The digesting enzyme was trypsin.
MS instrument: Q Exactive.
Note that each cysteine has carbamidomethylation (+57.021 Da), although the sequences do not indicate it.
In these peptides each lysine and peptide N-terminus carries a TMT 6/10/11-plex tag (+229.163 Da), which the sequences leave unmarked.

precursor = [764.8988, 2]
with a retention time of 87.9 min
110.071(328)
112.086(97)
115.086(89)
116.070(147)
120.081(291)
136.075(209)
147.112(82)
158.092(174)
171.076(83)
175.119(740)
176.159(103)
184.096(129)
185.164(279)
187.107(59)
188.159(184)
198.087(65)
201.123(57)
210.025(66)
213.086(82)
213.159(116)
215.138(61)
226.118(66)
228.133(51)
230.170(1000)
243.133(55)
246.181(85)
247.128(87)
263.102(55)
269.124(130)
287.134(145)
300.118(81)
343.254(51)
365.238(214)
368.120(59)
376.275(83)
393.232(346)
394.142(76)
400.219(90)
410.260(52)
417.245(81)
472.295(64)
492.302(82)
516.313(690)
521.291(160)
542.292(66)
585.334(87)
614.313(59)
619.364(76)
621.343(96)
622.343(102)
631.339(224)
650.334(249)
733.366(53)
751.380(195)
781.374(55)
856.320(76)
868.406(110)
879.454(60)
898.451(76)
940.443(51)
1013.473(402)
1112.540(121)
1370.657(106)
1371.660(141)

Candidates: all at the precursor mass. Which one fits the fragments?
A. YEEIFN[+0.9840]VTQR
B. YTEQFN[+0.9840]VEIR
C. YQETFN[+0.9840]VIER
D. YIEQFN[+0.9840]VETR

YQETFN[+0.9840]VIER, option C.

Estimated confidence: high
Interpreted peaks:
- 112.086: imm. R-NH3
- 120.081: imm. F
- 136.075: imm. Y
- 158.092: y1-NH3
- 175.119: y1
- 185.164: VI-CO internal
- 213.159: VI internal
- 215.138: IE-CO internal
- 230.170: cleaved tag
- 243.133: IE internal
- 263.102: FN[+0.9840] internal
- 287.134: y2-NH3
- 365.238: a1
- 393.232: b1
- 400.219: y3-NH3
- 417.245: y3
- 516.313: y4
- 521.291: b2
- 614.313: y5-NH3
- 622.343: a3
- 631.339: y5
- 650.334: b3
- 733.366: b4-H2O
- 751.380: b4
- 879.454: y7
- 898.451: b5
- 1013.473: b6
- 1112.540: b7